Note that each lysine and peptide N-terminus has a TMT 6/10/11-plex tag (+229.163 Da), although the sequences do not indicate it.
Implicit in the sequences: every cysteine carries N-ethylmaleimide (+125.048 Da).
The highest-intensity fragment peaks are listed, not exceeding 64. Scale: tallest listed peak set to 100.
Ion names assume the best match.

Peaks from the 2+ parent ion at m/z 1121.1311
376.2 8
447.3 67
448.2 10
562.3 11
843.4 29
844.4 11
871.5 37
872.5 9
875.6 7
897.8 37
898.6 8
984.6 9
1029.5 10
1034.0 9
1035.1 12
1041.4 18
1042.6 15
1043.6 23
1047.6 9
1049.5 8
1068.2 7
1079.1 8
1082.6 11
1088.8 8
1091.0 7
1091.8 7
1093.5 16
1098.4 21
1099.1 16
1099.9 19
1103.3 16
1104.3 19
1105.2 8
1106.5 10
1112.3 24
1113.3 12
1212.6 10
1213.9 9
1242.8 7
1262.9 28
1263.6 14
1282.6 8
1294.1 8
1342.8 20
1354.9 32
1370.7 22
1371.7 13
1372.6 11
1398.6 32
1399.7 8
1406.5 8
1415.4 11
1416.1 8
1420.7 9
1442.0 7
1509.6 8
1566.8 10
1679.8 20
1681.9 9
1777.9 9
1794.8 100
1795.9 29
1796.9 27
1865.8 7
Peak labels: 376.2: y(1); 447.3: y(2); 448.2: y(2) isotope; 562.3: y(3); 843.4: b(5); 844.4: b(5) isotope; 871.5: y(6); 872.5: y(6) isotope; 897.8: b(12)++; 984.6: y(7); 1029.5: b(6); 1112.3: prec-H2O++; 1212.6: y(8); 1370.7: b(8); 1371.7: b(8) isotope; 1398.6: y(9); 1399.7: y(9) isotope; 1566.8: b(10); 1679.8: b(11); 1777.9: b(12)-NH3; 1794.8: b(12); 1795.9: b(12) isotope; 1865.8: b(13)
Likeliest peptide: RNTLEWCLPVIDAK
Confidence in the match: 99%
Elemental formula: C96[13C]8H167N23[15N]2O27S
Calculated monoisotopic mass: 2240.2393 Da
Precursor mass error: +3.7 ppm
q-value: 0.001
Protein: Coatomer subunit delta (Arcn1, Q5XJY5)
Species: Mus musculus

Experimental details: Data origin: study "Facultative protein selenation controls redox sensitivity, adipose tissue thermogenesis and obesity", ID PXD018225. The sample under study is from Mus musculus. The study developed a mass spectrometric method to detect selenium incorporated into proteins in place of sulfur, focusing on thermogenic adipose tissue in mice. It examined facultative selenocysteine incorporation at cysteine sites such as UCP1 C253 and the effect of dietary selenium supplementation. The digest was prepared with trypsin. The mass spectrometer used was LTQ Orbitrap Velos, with CID as the fragmentation method. Low-resolution MS/MS; allow 0.5 m/z on fragment masses.